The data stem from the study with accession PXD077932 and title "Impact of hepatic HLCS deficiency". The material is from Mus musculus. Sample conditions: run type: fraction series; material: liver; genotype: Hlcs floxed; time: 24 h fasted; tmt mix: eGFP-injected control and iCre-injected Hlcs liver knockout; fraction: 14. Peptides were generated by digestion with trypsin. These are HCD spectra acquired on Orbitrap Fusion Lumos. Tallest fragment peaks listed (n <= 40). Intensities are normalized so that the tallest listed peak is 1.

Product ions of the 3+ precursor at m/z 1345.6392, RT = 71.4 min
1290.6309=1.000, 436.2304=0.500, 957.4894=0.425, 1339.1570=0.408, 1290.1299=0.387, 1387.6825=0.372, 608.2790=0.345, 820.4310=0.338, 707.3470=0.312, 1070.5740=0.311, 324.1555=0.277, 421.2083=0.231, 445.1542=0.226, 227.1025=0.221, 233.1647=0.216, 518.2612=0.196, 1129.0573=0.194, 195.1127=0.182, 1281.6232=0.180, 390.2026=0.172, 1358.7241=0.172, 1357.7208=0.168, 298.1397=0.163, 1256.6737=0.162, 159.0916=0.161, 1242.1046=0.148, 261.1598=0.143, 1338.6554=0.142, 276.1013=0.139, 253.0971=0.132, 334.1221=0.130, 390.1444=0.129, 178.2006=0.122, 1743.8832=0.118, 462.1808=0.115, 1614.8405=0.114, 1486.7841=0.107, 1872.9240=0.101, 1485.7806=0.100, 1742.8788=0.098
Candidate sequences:
1. FIEWM[+15.9949]QNPEAPPPPEPTWEEQQTSVLHLVGDNFR (fairly confident)
Mods: oxidation on M5; Molecular formula: C183H264N46O56S; Matched intensity: 85%; Protein's organism: Mus musculus; Stretches of unproven order: F1-I2, W4-P11, P13-E19, E20-Q21, S24-V25, G30-D31, N32-R34
What each peak is: imm(W) 159.0916 | PP internal 195.1127 | PE internal 227.1025 | a2 233.1647 | b2 261.1598 | M[+15.9949]Q internal 276.1013 | PEA internal 298.1397 | PPE internal 324.1555 | WM[+15.9949] internal 334.1221 | M[+15.9949]QN internal 390.1444 | b3 390.2026 | PPPE internal 421.2083 | y3 436.2304 | WM[+15.9949]Q internal 462.1808 | PPPPE internal 518.2612 | y5 608.2790 | y6 707.3470 | y7 820.4310 | y8 957.4894 | y9 1070.5740 | y11 1256.6737 | y22-17(2+) 1281.6232 | y22(2+) 1290.1299 | y22(2+) 13C 1290.6309 | y23(2+) 1338.6554 | y23(2+) 13C 1339.1570 | y12 1357.7208 | y12 13C 1358.7241 | y13 1485.7806 | y13 13C 1486.7841 | y15 1742.8788 | y15 13C 1743.8832